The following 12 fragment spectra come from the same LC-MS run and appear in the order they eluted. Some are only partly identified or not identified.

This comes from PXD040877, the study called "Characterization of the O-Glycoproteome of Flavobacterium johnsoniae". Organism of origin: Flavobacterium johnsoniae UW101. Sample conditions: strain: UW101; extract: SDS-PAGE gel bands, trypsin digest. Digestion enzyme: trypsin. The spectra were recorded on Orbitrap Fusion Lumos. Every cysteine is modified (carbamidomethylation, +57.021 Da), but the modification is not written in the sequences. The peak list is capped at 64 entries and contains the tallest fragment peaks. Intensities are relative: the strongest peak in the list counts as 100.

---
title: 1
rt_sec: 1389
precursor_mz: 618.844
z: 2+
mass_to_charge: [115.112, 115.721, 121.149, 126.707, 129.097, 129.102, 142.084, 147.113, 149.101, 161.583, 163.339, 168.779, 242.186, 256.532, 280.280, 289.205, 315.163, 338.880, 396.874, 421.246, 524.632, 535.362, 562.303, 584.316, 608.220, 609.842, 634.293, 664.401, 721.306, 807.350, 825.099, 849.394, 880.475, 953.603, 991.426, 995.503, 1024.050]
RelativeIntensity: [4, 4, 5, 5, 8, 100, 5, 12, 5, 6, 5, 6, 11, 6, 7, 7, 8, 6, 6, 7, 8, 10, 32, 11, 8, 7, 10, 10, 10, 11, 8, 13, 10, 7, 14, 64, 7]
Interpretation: IKDTDEFIKK
Estimated probability: 0.99
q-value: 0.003; Order not shown by the fragments: T4-D5, I8-K9
Peak annotations: {"y1-18": 129.10, "y1": 147.11, "b2": 242.19, "y4": 535.36, "y9^2": 562.30, "prec-18^2": 609.84, "y5": 664.40, "b7": 849.39, "y7": 880.48, "y8": 995.50}

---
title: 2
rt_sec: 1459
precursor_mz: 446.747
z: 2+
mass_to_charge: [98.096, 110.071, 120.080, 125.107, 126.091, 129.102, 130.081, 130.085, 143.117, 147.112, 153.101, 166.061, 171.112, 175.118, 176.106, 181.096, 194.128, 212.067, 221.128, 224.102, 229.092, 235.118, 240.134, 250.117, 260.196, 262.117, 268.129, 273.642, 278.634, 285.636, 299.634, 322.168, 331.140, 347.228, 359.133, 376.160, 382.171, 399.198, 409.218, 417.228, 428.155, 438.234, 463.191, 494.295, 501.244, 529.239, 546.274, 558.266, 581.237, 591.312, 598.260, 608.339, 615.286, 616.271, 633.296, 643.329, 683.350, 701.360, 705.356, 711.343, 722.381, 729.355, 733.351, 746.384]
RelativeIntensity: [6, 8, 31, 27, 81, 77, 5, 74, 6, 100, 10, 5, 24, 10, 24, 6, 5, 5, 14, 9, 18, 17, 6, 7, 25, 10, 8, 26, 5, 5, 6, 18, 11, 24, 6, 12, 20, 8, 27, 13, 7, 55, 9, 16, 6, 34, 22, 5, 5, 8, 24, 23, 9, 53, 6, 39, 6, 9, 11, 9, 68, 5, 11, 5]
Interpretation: [+42.0106]-KNNFSLK
Estimated probability: 0.60
Other possibilities: [+42.0106]-KNNFLSK, 0.15; another sequence or form, 0.25
Peak annotations (first sequence): {"F immonium": 120.08, "y1-18": 129.10, "y1-17": 130.09, "a1": 143.12, "y1": 147.11, "b1": 171.11, "NN internal": 229.09, "y2": 260.20, "NF internal": 262.12, "b2-17": 268.13, "y3": 347.23, "NNF internal": 376.16, "b3-17": 382.17, "b3": 399.20, "prec-17^2": 438.23, "NNFS internal": 463.19, "y4": 494.30, "b4-17": 529.24, "y5-17": 591.31, "y5": 608.34, "b5-18": 615.29, "b5-17": 616.27, "b5": 633.30, "y6-17": 705.36, "y6": 722.38, "b6-17": 729.36, "b6": 746.38}

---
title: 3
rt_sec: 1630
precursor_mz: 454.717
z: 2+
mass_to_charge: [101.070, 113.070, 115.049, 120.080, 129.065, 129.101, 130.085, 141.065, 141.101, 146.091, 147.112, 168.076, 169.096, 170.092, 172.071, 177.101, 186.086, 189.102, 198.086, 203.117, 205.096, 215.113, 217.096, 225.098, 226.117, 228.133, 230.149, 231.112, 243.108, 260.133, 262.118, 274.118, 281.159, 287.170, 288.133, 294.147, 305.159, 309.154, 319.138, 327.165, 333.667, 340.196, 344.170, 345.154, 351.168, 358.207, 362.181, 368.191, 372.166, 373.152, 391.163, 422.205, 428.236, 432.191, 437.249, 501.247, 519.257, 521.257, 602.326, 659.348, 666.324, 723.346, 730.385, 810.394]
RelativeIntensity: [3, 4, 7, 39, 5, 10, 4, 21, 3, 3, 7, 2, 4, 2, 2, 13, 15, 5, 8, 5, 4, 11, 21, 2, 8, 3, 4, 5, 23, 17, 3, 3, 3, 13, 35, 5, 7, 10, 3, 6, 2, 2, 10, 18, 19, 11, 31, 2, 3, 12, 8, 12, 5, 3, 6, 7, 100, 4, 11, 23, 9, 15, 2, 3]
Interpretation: GGAGFPAGM[+15.9949]K
Estimated probability: 0.99
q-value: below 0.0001; Order not shown by the fragments: none
Peak annotations: {"GA-28 internal": 101.07, "b2": 115.05, "F immonium": 120.08, "GA internal": 129.07, "y1-18": 129.10, "y1-17": 130.09, "PA-28 internal": 141.10, "y1": 147.11, "b3-18": 168.08, "PA internal": 169.10, "GF-28 internal": 177.10, "b3": 186.09, "GF internal": 205.10, "a4": 215.11, "b4-18": 225.10, "PAG internal": 226.12, "y5-64^2": 228.13, "y2-64": 230.15, "b4": 243.11, "y5^2": 260.13, "y3-64": 287.17, "y2": 294.15, "y6^2": 333.67, "y3": 351.17, "y4-64": 358.21, "y7^2": 362.18, "b5-18": 372.17, "PAGM[+15.9949] internal": 373.15, "y4": 422.21, "y5": 519.26, "y6-64": 602.33, "y7-64": 659.35, "y6": 666.32, "y7": 723.35, "y8-64": 730.39}

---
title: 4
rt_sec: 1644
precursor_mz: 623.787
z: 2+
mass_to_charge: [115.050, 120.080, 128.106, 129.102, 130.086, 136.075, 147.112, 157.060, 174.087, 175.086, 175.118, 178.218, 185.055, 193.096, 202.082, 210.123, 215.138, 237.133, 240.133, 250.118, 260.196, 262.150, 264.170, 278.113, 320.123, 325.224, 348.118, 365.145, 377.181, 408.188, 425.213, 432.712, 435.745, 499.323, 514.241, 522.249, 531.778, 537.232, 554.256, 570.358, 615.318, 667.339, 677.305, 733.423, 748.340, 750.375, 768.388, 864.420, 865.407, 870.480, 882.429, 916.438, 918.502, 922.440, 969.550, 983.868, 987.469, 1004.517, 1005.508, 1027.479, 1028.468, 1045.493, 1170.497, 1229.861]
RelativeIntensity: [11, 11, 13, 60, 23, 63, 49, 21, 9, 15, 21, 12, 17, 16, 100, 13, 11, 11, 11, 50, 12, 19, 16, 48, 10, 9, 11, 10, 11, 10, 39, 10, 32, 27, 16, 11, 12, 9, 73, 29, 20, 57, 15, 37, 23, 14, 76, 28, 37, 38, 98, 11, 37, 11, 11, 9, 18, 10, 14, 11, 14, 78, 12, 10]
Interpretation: SNYNTLEYSR
Estimated probability: 0.99
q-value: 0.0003; Order not shown by the fragments: S1-N2
Peak annotations: {"Y immonium": 136.08, "a2": 174.09, "y1": 175.12, "b2-17": 185.06, "b2": 202.08, "TL internal": 215.14, "NY-28 internal": 250.12, "y2": 262.15, "NY internal": 278.11, "b3-17": 348.12, "b3": 365.15, "y3-17": 408.19, "y3": 425.21, "y7-18^2": 432.71, "y8-18^2": 514.24, "y4-17": 537.23, "y4": 554.26, "y5": 667.34, "y6-18": 750.38, "y6": 768.39, "y7-18": 864.42, "y7-17": 865.41, "y7": 882.43, "y8-18": 1027.48, "y8-17": 1028.47, "y8": 1045.49}

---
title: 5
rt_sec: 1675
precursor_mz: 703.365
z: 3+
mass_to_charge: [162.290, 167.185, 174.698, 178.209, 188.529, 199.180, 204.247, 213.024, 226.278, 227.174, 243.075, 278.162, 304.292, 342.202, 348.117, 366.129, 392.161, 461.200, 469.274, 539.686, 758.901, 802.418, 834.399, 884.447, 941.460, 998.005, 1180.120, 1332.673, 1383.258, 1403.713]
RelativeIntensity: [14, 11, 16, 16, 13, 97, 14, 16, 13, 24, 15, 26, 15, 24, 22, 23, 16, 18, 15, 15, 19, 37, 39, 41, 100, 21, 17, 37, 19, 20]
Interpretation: IIDYSIANSKNDKLEQEK
Estimated probability: 0.90
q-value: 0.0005; Order not shown by the fragments: N8-K18
Peak annotations: {"a2": 199.18, "b2": 227.17, "b3": 342.20, "DYS-18 internal": 348.12, "DYS internal": 366.13, "y13^2": 758.90, "y14^2": 802.42, "y16^2": 941.46, "y17^2": 998.01, "y11": 1332.67, "y12": 1403.71}

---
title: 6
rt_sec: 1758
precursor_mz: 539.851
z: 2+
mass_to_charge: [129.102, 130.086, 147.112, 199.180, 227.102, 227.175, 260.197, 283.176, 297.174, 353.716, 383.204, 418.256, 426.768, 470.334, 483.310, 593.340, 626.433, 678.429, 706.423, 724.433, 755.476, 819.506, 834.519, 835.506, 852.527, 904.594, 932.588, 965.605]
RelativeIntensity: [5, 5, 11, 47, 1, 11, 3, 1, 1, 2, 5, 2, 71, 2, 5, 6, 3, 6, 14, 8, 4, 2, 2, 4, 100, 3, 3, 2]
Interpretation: LLPERPLIK
Estimated probability: 0.99
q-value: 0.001; Order not shown by the fragments: none
Peak annotations: {"y1-18": 129.10, "y1-17": 130.09, "y1": 147.11, "a2": 199.18, "PE internal": 227.10, "b2": 227.18, "y2": 260.20, "b6^2": 353.72, "PER internal": 383.20, "y7-17^2": 418.26, "y7^2": 426.77, "y4": 470.33, "y8^2": 483.31, "PERPL internal": 593.34, "y5": 626.43, "a6": 678.43, "b6": 706.42, "y6": 755.48, "b7": 819.51, "y7-18": 834.52, "y7-17": 835.51, "y7": 852.53, "a8": 904.59, "b8": 932.59, "y8": 965.61}

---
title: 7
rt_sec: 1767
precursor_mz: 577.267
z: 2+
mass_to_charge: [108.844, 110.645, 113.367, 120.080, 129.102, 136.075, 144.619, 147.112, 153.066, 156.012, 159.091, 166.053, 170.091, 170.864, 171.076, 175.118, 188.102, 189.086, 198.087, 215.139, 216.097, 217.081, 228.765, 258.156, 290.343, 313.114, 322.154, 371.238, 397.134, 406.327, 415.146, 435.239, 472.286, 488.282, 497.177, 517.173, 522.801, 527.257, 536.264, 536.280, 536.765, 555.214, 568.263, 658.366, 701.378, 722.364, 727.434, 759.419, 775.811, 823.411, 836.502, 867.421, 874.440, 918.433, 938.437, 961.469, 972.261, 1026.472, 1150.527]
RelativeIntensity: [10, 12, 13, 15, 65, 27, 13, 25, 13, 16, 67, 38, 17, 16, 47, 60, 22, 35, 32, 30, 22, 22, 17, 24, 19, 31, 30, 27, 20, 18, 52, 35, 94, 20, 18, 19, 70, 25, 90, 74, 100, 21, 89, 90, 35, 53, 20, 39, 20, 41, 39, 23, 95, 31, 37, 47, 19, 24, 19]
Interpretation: QSDTWTIM[+15.9949]R
Estimated probability: 0.99
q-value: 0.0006; Order not shown by the fragments: Q1-S2
Peak annotations: {"W immonium": 159.09, "y1": 175.12, "a2": 188.10, "b2-18": 198.09, "b2": 216.10, "y2-64": 258.16, "b3-18": 313.11, "y2": 322.15, "y3-64": 371.24, "b4-17": 415.15, "y3": 435.24, "y4-64": 472.29, "y4": 536.28, "prec-18^2": 568.26, "y5-64": 658.37, "y5": 722.36, "y6": 823.41, "y7-64": 874.44, "y7": 938.44, "y8-64": 961.47}

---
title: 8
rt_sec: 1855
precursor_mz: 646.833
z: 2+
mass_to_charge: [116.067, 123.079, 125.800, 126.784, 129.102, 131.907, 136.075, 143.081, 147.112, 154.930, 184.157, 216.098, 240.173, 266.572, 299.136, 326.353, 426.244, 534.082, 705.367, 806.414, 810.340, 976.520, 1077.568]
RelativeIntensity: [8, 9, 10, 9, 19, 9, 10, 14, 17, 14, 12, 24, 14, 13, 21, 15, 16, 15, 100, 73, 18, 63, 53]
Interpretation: NTTGITPSAFQR
Estimated probability: 0.90
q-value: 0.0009; Order not shown by the fragments: N1-T2, G4-I5, P7-R12
Peak annotations: {"b2": 216.10, "b3-18": 299.14, "y6": 705.37, "y7": 806.41, "y9": 976.52, "y10": 1077.57}

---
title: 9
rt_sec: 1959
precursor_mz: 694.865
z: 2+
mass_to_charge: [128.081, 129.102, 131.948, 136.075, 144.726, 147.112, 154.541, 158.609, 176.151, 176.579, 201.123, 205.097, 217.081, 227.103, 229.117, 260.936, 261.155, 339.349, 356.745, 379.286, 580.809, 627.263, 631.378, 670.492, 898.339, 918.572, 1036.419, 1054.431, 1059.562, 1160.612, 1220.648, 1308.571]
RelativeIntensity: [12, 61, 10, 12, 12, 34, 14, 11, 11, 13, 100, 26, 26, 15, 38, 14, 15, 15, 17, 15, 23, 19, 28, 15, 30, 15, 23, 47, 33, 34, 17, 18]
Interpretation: DLTDAEIKELNK
Estimated probability: 0.90
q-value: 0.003; Order not shown by the fragments: D1-L2, D4-I7, K8-L10
Peak annotations: {"y1-18": 129.10, "y1": 147.11, "a2": 201.12, "TD internal": 217.08, "b2": 229.12, "y2": 261.16, "y10^2": 580.81, "b6-18": 627.26, "y5": 631.38, "y9": 1059.56, "y10": 1160.61}

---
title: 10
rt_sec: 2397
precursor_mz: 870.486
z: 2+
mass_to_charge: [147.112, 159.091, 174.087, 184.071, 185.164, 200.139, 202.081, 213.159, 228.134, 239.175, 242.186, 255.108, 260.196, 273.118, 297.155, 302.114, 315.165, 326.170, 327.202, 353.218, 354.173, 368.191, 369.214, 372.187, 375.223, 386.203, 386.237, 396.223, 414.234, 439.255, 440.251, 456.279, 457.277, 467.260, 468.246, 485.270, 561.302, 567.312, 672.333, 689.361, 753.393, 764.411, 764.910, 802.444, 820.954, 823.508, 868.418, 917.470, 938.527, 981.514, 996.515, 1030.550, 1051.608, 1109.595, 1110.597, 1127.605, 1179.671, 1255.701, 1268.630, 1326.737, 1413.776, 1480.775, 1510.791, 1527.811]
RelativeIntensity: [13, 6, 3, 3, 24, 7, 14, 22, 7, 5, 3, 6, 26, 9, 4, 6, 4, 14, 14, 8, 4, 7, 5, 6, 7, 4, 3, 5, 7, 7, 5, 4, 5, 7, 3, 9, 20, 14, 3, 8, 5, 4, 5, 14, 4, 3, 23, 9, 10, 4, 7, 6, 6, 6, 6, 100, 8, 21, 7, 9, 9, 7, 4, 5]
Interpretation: VLNSAKPLDLQWDLK
Estimated probability: 0.99
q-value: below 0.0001; Order not shown by the fragments: none
Peak annotations: {"y1": 147.11, "W immonium": 159.09, "NS-28 internal": 174.09, "NS-18 internal": 184.07, "a2": 185.16, "AK internal": 200.14, "NS internal": 202.08, "b2": 213.16, "LN internal": 228.13, "y2-18": 242.19, "NSA-18 internal": 255.11, "y2": 260.20, "NSA internal": 273.12, "LNS-18 internal": 297.16, "WD internal": 302.11, "LNS internal": 315.17, "PLD internal": 326.17, "b3": 327.20, "y3": 375.22, "LNSA internal": 386.20, "a4": 386.24, "b4-18": 396.22, "b4": 414.23, "PLDL internal": 439.26, "a5": 457.28, "b5-18": 467.26, "b5-17": 468.25, "b5": 485.27, "y4": 561.30, "PLDLQ internal": 567.31, "y5-17": 672.33, "y5": 689.36, "PLDLQW internal": 753.39, "y13^2": 764.41, "y13^2+i": 764.91, "y6": 802.44, "y14^2": 820.95, "b8": 823.51, "y7": 917.47, "b9": 938.53, "y8": 1030.55, "b10": 1051.61, "y9-18": 1109.60, "y9-18+i": 1110.60, "y9": 1127.61, "b11": 1179.67, "y10": 1255.70, "y11": 1326.74, "y12": 1413.78, "b13": 1480.78, "y13-17": 1510.79, "y13": 1527.81}

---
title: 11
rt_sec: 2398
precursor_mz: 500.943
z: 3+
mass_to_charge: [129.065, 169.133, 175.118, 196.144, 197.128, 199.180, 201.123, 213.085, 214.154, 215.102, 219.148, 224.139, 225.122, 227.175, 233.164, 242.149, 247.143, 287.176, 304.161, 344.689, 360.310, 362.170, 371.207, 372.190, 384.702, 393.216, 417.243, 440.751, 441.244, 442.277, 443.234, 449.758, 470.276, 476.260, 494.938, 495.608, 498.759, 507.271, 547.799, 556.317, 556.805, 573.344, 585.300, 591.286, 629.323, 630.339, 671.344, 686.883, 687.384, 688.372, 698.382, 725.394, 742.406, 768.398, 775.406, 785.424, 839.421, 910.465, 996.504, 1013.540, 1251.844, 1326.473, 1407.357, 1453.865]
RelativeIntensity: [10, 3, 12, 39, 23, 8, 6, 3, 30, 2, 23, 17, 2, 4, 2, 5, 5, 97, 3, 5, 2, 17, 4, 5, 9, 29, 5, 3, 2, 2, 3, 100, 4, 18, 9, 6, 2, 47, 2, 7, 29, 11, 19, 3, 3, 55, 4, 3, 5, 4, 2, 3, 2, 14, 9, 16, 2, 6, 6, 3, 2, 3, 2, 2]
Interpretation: QIFVDLPDIRER
Estimated probability: 0.99
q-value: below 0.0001; Order not shown by the fragments: I9-R10
Peak annotations: {"y1": 175.12, "PD internal": 213.09, "a2": 214.15, "VD internal": 215.10, "FV-28 internal": 219.15, "b2-18": 224.14, "b2-17": 225.12, "b2": 242.15, "FV internal": 247.14, "y4^2": 287.18, "y2": 304.16, "y5^2": 344.69, "FVD internal": 362.17, "b3-18": 371.21, "b3-17": 372.19, "y6-17^2": 384.70, "y6^2": 393.22, "y7-18^2": 440.75, "y7-17^2": 441.24, "y3-17": 443.23, "y7^2": 449.76, "b4-18": 470.28, "prec-18^3": 494.94, "y8-17^2": 498.76, "y8^2": 507.27, "y9-18^2": 547.80, "y4-17": 556.32, "y9^2": 556.81, "y4": 573.34, "b5-18": 585.30, "y10^2": 630.34, "y5-17": 671.34, "y11^2": 686.88, "y5": 688.37, "b6-18": 698.38, "y6-17": 768.40, "y6": 785.42, "b8-18": 910.47, "y8-17": 996.50, "y8": 1013.54}

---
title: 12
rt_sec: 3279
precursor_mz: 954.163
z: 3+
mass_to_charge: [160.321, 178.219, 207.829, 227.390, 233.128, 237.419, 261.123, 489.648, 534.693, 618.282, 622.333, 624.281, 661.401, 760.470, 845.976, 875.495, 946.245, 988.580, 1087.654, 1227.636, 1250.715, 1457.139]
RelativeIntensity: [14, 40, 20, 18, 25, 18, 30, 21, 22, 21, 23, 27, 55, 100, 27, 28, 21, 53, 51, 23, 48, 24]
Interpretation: DVKPYLDEFLM[+15.9949]DKYVIDVPYLLR
Estimated probability: 0.90
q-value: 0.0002; Order not shown by the fragments: D1-K13, P19-R23
Peak annotations: {"PY-28 internal": 233.13, "PY internal": 261.12, "y5": 661.40, "y6": 760.47, "y7": 875.50, "y8": 988.58, "y9": 1087.65, "y10": 1250.72}